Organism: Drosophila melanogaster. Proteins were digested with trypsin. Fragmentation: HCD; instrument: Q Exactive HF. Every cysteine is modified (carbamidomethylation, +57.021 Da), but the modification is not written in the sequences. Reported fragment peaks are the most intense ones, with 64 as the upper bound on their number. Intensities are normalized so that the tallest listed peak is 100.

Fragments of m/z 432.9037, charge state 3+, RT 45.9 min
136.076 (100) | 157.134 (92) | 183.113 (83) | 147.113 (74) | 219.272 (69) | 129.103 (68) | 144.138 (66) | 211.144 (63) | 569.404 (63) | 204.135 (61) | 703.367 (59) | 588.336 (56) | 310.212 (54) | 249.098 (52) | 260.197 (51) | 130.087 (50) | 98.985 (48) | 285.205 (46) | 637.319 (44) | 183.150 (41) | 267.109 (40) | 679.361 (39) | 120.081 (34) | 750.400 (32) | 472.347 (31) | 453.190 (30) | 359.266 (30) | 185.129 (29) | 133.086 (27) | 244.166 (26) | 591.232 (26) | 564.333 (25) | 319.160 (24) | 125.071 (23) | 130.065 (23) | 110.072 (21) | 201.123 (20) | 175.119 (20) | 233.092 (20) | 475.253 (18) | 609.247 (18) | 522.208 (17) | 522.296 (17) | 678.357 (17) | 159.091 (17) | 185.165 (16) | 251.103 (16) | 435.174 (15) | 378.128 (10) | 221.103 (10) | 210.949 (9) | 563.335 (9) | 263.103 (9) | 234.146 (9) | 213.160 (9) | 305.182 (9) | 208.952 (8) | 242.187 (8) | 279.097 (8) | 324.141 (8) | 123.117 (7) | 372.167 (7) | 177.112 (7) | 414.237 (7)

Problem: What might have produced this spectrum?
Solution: EHWSSTPLVLK
How sure: 99%

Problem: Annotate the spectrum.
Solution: 110.072: Imm-H, 129.103: y1-H2O, 130.087: y1-NH3, 147.113: y1, 159.091: Imm-W, 242.187: y2-H2O, 249.098: b2-H2O, 260.197: y2, 267.109: b2, 285.205: y5²⁺, 310.212: internal-PLV, 359.266: y3, 435.174: b3-H2O, 453.190: b3, 472.347: y4, 522.208: b4-H2O, 569.404: y5, 609.247: b5-H2O

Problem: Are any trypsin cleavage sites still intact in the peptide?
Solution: Zero.

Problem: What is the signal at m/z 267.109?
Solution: That's b2 at m/z 267.109, in other words the first 2 residues (EH), charge 1+.